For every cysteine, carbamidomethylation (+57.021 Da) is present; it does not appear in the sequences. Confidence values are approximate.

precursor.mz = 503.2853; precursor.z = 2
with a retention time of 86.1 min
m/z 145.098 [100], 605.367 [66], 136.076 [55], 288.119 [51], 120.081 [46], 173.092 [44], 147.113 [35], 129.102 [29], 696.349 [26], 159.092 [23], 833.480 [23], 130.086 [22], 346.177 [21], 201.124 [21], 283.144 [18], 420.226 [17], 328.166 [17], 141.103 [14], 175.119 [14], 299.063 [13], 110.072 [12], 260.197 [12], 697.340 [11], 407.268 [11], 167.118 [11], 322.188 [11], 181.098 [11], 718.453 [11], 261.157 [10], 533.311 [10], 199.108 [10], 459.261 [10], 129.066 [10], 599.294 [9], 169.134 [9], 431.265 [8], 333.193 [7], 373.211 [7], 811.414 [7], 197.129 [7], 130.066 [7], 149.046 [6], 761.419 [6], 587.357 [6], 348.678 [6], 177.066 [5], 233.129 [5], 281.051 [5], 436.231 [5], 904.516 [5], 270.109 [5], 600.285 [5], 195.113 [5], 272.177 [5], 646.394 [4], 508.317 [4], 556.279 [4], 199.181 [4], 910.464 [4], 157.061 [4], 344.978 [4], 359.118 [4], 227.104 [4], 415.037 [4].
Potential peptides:
1) TADIPTFLK | 99%
Modified residues: none | Elemental formula: C47H76N10O14 | Calculated mass: 1004.5542 Da | Mass error: +1.8 ppm | Explained intensity: 56% | Bond coverage: 8 of 8 | From protein: Prostaglandin reductase 1 (101737085, A0A8R1WKI9) | Position in protein: 202-210 | Species: Bombyx mori | Precursor neutral mass: 1004.556 Da | Order taken from the database: none
What each peak is:
m/z 145.098 [100] = a2, 605.367 [66] = y5, 136.076 [55] = ?, 288.119 [51] = b3, 120.081 [46] = immonium F, 173.092 [44] = b2, 147.113 [35] = y1, 129.102 [29] = y1-H2O, 696.349 [26] = ?, 159.092 [23] = ?, 833.480 [23] = y7, 130.086 [22] = y1-NH3, 346.177 [21] = int PTF, 201.124 [21] = ?, 283.144 [18] = ?, 420.226 [17] = ?, 328.166 [17] = int PTF-H2O, 141.103 [14] = ?, 175.119 [14] = ?, 299.063 [13] = ?, 110.072 [12] = ?, 260.197 [12] = y2, 697.340 [11] = ?, 407.268 [11] = y3, 167.118 [11] = ?, 322.188 [11] = ?, 181.098 [11] = int PT-H2O, 718.453 [11] = y6, 261.157 [10] = ?, 533.311 [10] = ?, 199.108 [10] = int PT, 459.261 [10] = int IPTF, 129.066 [10] = ?, 599.294 [9] = ?, 169.134 [9] = ?, 431.265 [8] = ?, 333.193 [7] = ?, 373.211 [7] = ?, 811.414 [7] = ?, 197.129 [7] = ?, 130.066 [7] = ?, 149.046 [6] = ?, 761.419 [6] = ?, 587.357 [6] = y5-H2O, 348.678 [6] = ?, 177.066 [5] = ?, 233.129 [5] = ?, 281.051 [5] = ?, 436.231 [5] = ?, 904.516 [5] = y8, 270.109 [5] = b3-H2O, 600.285 [5] = ?, 195.113 [5] = ?, 272.177 [5] = ?, 646.394 [4] = ?, 508.317 [4] = y4, 556.279 [4] = ?, 199.181 [4] = ?, 910.464 [4] = ?, 157.061 [4] = ?, 344.978 [4] = ?, 359.118 [4] = ?, 227.104 [4] = ?, 415.037 [4] = ?.

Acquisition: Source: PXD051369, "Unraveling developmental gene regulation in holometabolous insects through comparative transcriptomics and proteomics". The sample was prepared from Bombyx mori. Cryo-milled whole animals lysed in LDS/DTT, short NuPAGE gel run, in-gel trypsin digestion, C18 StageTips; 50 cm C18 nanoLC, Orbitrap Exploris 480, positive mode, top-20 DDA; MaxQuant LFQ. Sample details: material: whole animal; time: egg, freshly laid (white); stage: egg. The sample was digested using trypsin. The peptide ions were fragmented by HCD; the mass spectrometer was Orbitrap Exploris 480.